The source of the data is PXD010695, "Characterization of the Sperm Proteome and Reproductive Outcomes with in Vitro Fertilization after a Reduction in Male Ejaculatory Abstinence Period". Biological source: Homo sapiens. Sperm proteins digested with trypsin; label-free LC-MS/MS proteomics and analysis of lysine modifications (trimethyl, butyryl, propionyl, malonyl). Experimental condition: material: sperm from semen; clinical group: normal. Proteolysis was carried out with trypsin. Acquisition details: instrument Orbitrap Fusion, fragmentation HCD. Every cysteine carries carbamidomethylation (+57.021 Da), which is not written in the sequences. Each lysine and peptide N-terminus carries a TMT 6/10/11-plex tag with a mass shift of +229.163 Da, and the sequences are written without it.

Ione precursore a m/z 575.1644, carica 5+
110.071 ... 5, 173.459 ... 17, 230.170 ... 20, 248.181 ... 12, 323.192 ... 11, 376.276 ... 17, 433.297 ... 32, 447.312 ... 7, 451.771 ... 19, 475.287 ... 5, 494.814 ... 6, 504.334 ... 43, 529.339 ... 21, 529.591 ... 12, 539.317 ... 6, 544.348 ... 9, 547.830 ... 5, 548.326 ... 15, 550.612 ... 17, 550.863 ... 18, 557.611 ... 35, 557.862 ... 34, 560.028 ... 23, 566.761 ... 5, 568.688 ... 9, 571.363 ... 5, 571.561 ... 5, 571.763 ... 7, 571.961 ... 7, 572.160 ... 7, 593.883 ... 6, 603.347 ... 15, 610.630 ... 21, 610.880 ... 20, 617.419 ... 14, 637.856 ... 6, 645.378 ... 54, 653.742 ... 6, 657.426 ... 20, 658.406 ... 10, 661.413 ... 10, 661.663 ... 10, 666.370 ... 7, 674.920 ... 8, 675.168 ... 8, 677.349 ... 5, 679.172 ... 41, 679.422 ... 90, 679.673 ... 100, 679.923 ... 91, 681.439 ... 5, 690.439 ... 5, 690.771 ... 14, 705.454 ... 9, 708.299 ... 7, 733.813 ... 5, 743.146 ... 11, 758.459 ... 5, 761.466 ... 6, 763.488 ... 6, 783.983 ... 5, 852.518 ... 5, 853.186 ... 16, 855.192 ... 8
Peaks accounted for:
- y1, 376.276
- y2, 433.297
- y3, 548.326
- y4, 645.378
- y4²⁺, 323.192
- y5, 758.459
- y10²⁺, 763.488
- y12³⁺, 657.426
- b4²⁺, 451.771
- b11³⁺, 705.454
- b12³⁺, 743.146
- p-H2O⁵⁺, 571.561
- p-NH3⁵⁺, 571.763
- whole tag, 230.170
- p-NH3⁵⁺ isotope, 571.961
- p-NH3⁵⁺ 2nd isotope, 572.160
Likeliest peptide: AEKDSKPIKVTLPDGK, probability 0.90
Modified residues: only the fixed ones
Elemental formula: C116[13C]20H232N25[15N]5O35
Precursor mass error: +1.3 ppm
Explained intensity: 23%
Cleavages seen: 7 of 15
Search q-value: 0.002